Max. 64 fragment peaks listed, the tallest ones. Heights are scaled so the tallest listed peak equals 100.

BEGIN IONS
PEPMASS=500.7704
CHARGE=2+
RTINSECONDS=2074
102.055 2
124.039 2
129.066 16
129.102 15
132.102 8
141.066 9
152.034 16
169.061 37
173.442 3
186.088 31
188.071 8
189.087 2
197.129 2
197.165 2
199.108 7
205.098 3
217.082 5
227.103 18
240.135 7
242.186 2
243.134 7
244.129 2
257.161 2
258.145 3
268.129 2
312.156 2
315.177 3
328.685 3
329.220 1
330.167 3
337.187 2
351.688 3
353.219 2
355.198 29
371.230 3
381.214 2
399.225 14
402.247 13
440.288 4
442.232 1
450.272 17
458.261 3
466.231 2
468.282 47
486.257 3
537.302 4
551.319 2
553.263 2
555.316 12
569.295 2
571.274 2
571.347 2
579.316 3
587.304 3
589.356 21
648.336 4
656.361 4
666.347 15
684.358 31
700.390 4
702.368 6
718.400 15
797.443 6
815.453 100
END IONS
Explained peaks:
102.055 → immonium E
132.102 → y1
169.061 → b2-NH3
186.088 → b2
189.087 → internal SE-CO
199.108 → internal PE-CO
217.082 → internal SE
227.103 → internal PE
240.135 → internal EK-H2O
242.186 → internal KI
243.134 → y2-H2O
258.145 → internal EK
329.220 → internal KIS
330.167 → y3-H2O
337.187 → internal PEK-H2O
353.219 → internal EKI-H2O
355.198 → internal PEK
371.230 → internal EKI
399.225 → y7-H2O++
458.261 → internal EKIS
468.282 → internal PEKI
555.316 → internal PEKIS
571.347 → y5-H2O
589.356 → y5
684.358 → internal PEKISE
700.390 → y6-H2O
718.400 → y6
797.443 → y7-H2O
815.453 → y7
Plausible peptides:
#1 GQPEKISEL, firm
Modifications: none; Elemental formula: C43H73N11O16; Calculated mass: 999.5237 Da; Precursor mass error: +2.6 ppm; Matched intensity: 70%; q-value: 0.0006; Source protein: PH-interacting protein (PHIP, Q8WWQ0); Residues: 353-361; Taxon: Homo sapiens; Precursor neutral mass: 999.526 Da

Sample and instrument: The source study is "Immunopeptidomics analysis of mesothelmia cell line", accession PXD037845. This sample is of Homo sapiens origin. The peptides were not produced by a protease digestion step. Spectra from Orbitrap Fusion.